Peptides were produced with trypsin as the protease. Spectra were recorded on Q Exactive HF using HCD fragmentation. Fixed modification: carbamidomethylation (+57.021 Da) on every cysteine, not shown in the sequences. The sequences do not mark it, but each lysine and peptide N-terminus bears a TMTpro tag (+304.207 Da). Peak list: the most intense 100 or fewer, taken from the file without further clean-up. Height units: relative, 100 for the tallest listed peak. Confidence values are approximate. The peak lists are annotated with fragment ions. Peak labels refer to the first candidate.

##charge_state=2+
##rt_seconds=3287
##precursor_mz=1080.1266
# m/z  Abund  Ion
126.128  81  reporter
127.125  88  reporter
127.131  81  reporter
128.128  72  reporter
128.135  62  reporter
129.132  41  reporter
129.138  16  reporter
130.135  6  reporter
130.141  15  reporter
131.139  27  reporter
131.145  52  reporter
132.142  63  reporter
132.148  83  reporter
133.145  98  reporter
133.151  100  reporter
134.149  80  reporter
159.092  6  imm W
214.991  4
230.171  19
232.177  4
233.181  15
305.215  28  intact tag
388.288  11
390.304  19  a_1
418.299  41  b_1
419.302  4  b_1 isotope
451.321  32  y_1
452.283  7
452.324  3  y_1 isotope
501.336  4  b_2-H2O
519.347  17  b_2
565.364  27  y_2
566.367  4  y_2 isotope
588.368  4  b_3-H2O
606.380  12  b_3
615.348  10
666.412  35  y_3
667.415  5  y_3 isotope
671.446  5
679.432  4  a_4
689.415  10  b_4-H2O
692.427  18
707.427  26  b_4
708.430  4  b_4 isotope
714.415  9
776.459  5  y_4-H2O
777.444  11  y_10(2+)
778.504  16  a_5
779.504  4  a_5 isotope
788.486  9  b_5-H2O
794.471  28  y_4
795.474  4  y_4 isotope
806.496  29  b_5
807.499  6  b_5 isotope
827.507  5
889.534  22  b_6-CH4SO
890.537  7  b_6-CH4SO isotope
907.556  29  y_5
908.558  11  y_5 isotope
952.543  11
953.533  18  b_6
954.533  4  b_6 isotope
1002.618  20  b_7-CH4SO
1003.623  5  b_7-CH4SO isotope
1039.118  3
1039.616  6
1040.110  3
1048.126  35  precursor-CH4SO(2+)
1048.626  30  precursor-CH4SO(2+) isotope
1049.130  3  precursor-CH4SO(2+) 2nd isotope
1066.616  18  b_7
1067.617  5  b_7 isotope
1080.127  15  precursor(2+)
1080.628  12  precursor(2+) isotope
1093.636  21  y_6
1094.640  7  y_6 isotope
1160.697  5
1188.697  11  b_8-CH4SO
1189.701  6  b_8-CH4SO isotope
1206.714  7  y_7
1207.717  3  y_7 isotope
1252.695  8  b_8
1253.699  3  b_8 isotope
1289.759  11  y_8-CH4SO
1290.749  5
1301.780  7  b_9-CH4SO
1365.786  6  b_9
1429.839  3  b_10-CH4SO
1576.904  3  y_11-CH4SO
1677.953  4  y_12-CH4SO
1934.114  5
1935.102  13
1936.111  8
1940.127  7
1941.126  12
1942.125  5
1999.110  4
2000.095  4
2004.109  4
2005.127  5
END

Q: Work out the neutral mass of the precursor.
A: The neutral mass is 2158.239 Da, from (m/z − 1.00728) × 2.

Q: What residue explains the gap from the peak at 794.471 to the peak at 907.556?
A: The peaks are 113.085 apart, matching leucine or isoleucine (L/I) with residue mass 113.084.

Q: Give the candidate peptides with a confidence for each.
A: LTSTVM(+15.99)LWLQTNK (prob. 99%)

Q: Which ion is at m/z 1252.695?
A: mz=1252.695; ion=b_8; description=the first 8 residues (LTSTVMLW), charge 1+

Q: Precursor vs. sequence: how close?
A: Theoretical m/z 1080.1231; mass error +3.2 ppm.